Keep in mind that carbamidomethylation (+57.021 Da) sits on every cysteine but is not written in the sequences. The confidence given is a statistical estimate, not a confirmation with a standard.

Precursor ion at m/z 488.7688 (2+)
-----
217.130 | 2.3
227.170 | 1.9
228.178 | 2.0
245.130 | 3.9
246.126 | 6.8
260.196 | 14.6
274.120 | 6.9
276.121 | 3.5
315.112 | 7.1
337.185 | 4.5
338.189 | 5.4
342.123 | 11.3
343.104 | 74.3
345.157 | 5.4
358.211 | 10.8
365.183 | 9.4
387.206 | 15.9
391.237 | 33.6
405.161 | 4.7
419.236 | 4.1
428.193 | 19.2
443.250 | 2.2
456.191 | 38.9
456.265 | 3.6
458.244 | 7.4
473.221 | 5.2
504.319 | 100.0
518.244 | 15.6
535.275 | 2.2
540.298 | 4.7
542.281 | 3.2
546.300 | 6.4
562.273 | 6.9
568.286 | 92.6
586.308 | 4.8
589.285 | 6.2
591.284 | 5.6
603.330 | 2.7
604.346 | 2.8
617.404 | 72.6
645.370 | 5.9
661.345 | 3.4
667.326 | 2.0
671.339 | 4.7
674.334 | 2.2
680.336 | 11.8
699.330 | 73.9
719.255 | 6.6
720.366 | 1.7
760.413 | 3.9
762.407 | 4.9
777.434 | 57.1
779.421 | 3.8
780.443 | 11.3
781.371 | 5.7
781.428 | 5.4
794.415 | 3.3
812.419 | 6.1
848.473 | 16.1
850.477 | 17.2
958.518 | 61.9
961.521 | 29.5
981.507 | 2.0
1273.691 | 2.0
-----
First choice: QACILMIK
Conf.: very high
Modified residues: only the fixed ones
Calculated mass: 975.5245 Da
Cleavages seen: 6 of 7
Taxon: Homo sapiens
Labelled peaks: 504.319 y4 | 568.286 b5-H2O | 343.104 b3-NH3 | 699.330 b6-H2O | 617.404 y5 | 777.434 y6 | 456.191 b4-NH3 | 391.237 y3 | 848.473 y7 | 387.206 int(CIL) | 518.244 int(CILM) | 260.196 y2 | 342.123 b3-H2O | 458.244 int(ACIL) | 274.120 int(CI) | 246.126 int(CI-CO) | 812.419 b7-H2O | 345.157 int(ACI) | 473.221 b4 | 586.308 b5 | 245.130 int(LM) | 760.413 y6-NH3

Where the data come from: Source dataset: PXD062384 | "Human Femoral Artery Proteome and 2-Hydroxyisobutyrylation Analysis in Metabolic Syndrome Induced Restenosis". The sample originates from Homo sapiens. The study examines how metabolic syndrome relates to restenosis after stenting in peripheral arterial disease, profiling the proteome and lysine 2-hydroxyisobutyrylation (Khib) in human femoral artery tissue. Whole-proteome and Khib-modified peptide analyses were performed on restenotic vessels from patients with and without metabolic syndrome. The protein sample was treated with trypsin for digestion. Instrument of acquisition: timsTOF Pro. Charge deconvolution was applied to those fragments whose charge was readable.